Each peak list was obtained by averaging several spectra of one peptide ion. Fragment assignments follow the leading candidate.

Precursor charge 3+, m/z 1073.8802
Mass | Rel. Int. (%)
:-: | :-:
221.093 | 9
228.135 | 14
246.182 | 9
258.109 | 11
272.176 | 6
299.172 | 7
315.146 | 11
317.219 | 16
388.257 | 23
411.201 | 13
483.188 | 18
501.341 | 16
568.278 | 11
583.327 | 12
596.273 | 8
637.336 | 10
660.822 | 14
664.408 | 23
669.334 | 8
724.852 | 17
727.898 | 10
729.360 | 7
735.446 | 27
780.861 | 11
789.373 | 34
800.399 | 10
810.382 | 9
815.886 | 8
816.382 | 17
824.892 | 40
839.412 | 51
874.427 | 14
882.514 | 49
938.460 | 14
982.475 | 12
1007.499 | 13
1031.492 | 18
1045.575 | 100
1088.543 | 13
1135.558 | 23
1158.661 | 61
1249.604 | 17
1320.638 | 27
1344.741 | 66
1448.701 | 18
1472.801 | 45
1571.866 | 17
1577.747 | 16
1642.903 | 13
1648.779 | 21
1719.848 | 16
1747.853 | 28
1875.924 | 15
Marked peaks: 246.182 y2 | 317.219 y3 | 388.257 y4 | 501.341 y5 | 664.408 y6 | 735.446 y7 | 882.514 y8 | 1045.575 y9 | 1158.661 y10 | 1344.741 y11 | 1472.801 y12 | 1571.866 y13 | 1642.903 y14 | 221.093 b2 | 483.188 b4 | 596.273 b5 | 839.412 b7 | 1007.499 b9 | 1135.558 b10 | 568.278 b10++ | 1249.604 b11 | 1320.638 b12 | 660.822 b12++ | 1448.701 b13 | 724.852 b13++ | 1577.747 b14 | 789.373 b14++ | 1648.779 b15 | 824.892 b15++ | 1747.853 b16 | 874.427 b16++ | 1875.924 b17 | 938.460 b17++ | 1031.492 b18++ | 411.201 b7-H2O++ | 780.861 b14-NH3++ | 815.886 b15-H2O++ | 816.382 b15-NH3++ | 1719.848 a16 | 228.135 internal VQ | 258.109 internal QE | 299.172 internal AVQ | 315.146 internal QW
Putative peptide: YGFDISRPAQNAQEAVQWLYFAYLAAVK - 0.80; alternatively YGFDISRPAQNAQEAVQWIYFAYLAAVK - 0.20

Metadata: Sample: Escherichia coli. Peptides were fragmented with HCD.